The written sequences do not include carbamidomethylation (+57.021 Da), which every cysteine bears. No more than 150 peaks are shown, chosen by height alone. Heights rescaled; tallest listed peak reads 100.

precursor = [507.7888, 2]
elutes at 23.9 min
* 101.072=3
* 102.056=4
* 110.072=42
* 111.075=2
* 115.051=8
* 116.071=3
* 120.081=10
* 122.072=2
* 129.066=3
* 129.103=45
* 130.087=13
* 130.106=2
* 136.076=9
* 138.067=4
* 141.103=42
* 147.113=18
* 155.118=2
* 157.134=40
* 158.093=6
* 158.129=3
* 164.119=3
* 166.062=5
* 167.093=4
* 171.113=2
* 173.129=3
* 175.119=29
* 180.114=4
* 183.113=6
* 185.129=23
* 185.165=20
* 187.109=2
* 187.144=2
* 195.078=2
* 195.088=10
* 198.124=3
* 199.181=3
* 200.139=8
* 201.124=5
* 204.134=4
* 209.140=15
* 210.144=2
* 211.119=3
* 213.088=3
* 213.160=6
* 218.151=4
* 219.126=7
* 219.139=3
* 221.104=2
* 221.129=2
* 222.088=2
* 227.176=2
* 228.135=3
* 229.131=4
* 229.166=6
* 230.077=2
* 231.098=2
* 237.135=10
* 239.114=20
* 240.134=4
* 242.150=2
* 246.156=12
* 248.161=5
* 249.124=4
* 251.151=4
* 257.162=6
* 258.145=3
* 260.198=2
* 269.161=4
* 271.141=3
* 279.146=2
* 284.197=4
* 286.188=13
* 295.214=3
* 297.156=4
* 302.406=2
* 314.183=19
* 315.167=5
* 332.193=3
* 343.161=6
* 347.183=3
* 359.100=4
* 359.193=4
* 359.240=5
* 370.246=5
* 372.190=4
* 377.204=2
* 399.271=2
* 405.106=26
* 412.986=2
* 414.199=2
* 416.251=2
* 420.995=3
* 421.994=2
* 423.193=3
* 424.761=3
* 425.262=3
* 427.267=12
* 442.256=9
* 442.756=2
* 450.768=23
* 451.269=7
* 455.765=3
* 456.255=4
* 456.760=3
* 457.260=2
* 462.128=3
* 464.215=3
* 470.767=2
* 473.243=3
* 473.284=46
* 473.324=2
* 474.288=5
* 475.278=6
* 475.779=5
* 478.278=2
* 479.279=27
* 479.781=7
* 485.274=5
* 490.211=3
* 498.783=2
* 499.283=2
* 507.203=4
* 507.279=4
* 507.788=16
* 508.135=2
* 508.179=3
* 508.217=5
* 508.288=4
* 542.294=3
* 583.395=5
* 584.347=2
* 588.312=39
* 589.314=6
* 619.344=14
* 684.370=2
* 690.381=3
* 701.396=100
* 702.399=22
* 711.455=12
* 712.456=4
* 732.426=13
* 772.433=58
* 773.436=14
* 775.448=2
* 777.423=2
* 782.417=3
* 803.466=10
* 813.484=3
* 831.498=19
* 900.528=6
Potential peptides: {"K(gg)ALDNLAR": "firm, 99%"}
Calculated monoisotopic mass: 1013.5618 Da; Error: +1.2 ppm; Matched intensity: 35%; Source protein: Apolipoprotein L1 (APOL1, O14791); Protein's organism: Homo sapiens; Observed mass: 1013.563 Da
Peak assignments: {"175.119": "y1", "246.156": "y2", "359.240": "y3", "473.284": "y4", "588.312": "y5", "701.396": "y6", "772.433": "y7", "314.183": "b2", "427.267": "b3", "542.294": "b4", "158.093": "y1-NH3", "229.131": "y2-NH3", "456.255": "y4-NH3", "684.370": "y6-NH3", "297.156": "b2-NH3", "286.188": "a2", "399.271": "a3", "498.783": "prec-H2O 2+", "507.788": "prec 2+", "343.161": "LDN internal", "414.199": "ALDN internal", "457.260": "y4-NH3 13C", "474.288": "y4 13C", "499.283": "prec-H2O 2+ 13C", "589.314": "y5 13C", "702.399": "y6 13C", "773.436": "y7 13C"}

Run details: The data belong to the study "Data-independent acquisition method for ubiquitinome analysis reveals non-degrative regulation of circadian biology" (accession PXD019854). This one is from Homo sapiens. Sample conditions: strain: U2OS; material: cells; treatment: MG132 (proteasome inhibitor); dose: 10 µM; time: 4 h; medium: DMEM with 10% fetal bovine serum; extract: diGly (K-ε-GG) antibody enrichment; fraction: pool P2. Protease used: trypsin. Instrument: Q Exactive; fragmentation: HCD.